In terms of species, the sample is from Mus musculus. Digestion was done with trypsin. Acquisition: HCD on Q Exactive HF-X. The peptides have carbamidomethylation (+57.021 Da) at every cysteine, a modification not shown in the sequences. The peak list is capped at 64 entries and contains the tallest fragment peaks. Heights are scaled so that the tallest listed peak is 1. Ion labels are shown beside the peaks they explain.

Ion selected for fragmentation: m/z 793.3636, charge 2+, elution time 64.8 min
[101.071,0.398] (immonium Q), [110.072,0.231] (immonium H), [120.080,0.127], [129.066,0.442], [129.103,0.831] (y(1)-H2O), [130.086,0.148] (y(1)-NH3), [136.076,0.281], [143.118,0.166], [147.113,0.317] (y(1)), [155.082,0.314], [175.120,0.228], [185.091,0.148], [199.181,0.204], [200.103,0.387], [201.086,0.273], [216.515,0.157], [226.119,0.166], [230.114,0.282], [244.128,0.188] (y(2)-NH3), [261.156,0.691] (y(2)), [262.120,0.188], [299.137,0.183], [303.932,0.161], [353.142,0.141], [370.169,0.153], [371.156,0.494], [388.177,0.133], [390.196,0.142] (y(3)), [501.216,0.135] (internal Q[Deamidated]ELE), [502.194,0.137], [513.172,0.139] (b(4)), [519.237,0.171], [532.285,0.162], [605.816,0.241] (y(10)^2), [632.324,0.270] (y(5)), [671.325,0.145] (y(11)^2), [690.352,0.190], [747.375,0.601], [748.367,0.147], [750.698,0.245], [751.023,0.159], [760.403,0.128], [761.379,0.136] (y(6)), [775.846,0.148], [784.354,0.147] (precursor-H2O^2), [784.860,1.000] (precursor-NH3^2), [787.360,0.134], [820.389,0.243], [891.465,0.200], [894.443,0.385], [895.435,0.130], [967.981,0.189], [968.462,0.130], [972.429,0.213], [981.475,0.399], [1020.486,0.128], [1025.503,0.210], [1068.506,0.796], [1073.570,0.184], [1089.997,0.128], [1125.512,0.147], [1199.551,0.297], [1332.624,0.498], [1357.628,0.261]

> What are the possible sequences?
DEMHAQLQ[Deamidated]ELENK (90%) or DEMHAQ[Deamidated]LQELENK (10%)
Positional isomers that this scan does not fully resolve.

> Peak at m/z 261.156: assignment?
The ion y(2) gives the peak at m/z 261.156; it corresponds to the last 2 residues (NK), charge 1+.

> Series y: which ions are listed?
y1, y2, y3, y5, y6, y10 and y11.

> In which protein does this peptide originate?
SUN domain-containing protein 2 (Sun2, Q8BJS4), residues 493 to 505 (not unique: other genes encoding it, 1).